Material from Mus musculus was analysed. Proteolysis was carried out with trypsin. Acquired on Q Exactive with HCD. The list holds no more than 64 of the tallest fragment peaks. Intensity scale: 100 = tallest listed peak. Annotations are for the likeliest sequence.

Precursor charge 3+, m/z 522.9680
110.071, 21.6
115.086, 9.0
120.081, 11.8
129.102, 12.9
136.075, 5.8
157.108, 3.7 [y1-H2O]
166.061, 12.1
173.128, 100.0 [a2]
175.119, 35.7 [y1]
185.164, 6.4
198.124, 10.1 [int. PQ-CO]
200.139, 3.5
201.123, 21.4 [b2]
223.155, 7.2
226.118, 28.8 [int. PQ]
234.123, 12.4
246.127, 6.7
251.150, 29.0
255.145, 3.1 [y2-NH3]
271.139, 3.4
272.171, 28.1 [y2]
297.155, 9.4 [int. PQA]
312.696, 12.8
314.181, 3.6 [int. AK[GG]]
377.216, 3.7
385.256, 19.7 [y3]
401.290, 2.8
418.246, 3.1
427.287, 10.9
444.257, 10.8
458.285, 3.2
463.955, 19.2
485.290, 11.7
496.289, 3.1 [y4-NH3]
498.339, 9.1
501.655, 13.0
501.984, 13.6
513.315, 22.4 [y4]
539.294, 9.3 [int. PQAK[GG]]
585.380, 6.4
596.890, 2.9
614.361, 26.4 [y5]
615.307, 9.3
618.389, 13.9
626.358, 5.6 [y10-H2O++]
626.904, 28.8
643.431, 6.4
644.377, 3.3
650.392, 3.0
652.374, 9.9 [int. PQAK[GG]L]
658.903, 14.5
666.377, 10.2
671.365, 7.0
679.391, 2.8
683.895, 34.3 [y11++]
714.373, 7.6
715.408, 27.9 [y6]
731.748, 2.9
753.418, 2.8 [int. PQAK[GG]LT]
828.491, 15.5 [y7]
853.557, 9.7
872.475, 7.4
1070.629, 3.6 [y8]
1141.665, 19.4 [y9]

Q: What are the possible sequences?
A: SLPQAK[GG]LTTQLPR
Estimated confidence: very strong
Other possibilities: none found

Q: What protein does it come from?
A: Phosphoinositide 3-kinase regulatory subunit 5 (Pik3r5, Q5SW28), residues 471 to 483.

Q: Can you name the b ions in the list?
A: b2.